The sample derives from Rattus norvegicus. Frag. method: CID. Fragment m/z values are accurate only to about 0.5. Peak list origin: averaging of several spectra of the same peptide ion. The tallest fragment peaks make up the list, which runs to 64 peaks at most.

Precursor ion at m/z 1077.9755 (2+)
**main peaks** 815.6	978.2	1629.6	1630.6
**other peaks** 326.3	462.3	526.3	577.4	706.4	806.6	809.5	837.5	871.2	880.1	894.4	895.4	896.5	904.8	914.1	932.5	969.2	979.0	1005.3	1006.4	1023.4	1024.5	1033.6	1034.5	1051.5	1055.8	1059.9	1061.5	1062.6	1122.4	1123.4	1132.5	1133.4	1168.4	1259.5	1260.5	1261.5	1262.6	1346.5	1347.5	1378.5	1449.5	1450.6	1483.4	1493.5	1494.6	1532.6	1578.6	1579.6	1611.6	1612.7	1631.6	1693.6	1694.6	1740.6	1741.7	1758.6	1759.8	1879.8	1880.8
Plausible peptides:
* AEPVEPWSHVEGMEDWEK [very strong, 99%]
Modifications: none | Elemental formula: C96H135N23O32S | Monoisotopic mass: 2153.9364 Da | Cleavages seen: 11 of 17 | Protein: Zinc-alpha-2-glycoprotein (Azgp1, Q63678) | Position in protein: 63-80 | Species: Rattus norvegicus | Stretches of unproven order: A1-E2, P3-V4, P6-W7, G12-M13, W16-K18
Fragment annotation: 462.3 is y(3); 577.4 is y(4); 706.4 is y(5); 894.4 is y(7); 1023.4 is y(8); 1122.4 is y(9); 1259.5 is y(10); 1346.5 is y(11); 1629.6 is y(13); 815.6 is y(13) 2+; 1758.6 is y(14); 880.1 is y(14) 2+; 978.2 is y(16) 2+; 526.3 is b(5); 1132.5 is b(10); 1261.5 is b(11); 1449.5 is b(13); 1578.6 is b(14); 1693.6 is b(15); 1005.3 is y(8)-H2O; 1611.6 is y(13)-H2O; 969.2 is y(16)-H2O 2+; 871.2 is y(14)-H2O 2+ or y(14)-NH3 2+; 895.4 is y(7) isotope; 1024.5 is y(8) isotope; 1123.4 is y(9) isotope; 1133.4 is b(10) isotope; 1260.5 is y(10) isotope; 1262.6 is b(11) isotope; 1347.5 is y(11) isotope; 1450.6 is b(13) isotope; 1579.6 is b(14) isotope; 1630.6 is y(13) isotope; 1694.6 is b(15) isotope